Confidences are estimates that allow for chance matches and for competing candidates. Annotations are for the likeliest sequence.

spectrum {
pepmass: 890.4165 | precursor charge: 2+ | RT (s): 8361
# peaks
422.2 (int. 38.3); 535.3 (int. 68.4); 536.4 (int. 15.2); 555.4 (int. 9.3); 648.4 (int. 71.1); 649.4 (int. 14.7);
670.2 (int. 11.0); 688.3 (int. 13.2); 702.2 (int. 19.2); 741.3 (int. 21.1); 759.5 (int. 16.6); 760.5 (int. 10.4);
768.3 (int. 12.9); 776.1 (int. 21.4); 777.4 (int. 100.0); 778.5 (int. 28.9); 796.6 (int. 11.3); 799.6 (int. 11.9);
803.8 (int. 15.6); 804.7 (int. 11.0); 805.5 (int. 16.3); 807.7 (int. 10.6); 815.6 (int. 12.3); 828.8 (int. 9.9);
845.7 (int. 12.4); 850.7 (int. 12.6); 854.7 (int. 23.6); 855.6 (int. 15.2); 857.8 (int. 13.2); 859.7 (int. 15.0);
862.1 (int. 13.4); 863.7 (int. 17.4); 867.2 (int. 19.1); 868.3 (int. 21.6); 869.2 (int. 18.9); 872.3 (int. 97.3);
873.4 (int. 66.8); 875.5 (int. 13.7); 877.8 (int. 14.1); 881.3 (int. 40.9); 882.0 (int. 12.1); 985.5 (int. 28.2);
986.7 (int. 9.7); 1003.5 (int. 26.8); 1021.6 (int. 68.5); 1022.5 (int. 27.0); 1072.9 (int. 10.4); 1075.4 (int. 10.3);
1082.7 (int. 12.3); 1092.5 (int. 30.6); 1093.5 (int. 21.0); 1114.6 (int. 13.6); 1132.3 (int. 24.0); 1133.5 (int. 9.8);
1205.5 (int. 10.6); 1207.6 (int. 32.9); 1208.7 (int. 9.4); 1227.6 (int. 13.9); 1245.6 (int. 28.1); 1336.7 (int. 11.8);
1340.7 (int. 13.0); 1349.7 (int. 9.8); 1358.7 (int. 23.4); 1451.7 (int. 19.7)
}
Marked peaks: y3 +C[+57.0215]SR = 422.2, y4 +L = 535.3, y5 +I = 648.4, y6 +E = 777.4, y8 +MI = 1021.6, y9 +A = 1092.5, y10 +D = 1207.6, y11 +E = 1336.7, y12 +D = 1451.7, y14++ +GT = 805.5, y15++ +L = 862.1, b7 = 688.3, b10 +AMI = 1003.5, b12 +EI = 1245.6, b13 +L = 1358.7, b7-H2O = 670.2, b8-H2O = 741.3, b10-H2O = 985.5, b12-H2O = 1227.6, b13-H2O = 1340.7, y6-H2O or b8 = 759.5, precursor-H2O++ = 881.3, y4 13C = 536.4, y5 13C = 649.4, y6 13C = 778.5, b10-H2O 13C = 986.7, y8 13C = 1022.5, y9 13C = 1093.5, y10 13C = 1208.7
Proposed peptides:
* GLGTDEDAMIEILC[+57.0215]SR (98%)
Mods: carbamidomethylation on C14
Elemental formula: C72H122N20O28S2
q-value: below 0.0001
Neutral mass: 1778.818 Da

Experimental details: Organism(s): Magallana gigas. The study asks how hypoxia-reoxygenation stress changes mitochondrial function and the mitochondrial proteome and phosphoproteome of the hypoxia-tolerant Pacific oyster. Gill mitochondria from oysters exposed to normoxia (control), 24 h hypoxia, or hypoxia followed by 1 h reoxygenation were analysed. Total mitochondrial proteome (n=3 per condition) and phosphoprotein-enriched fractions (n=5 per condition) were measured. Sample conditions: material: gill mitochondria; extract: phosphoprotein-enriched mitochondrial proteins. Cleavage enzyme: trypsin. Fragmentation by CID. Fragments were measured at unit resolution, so match them within 0.5 m/z.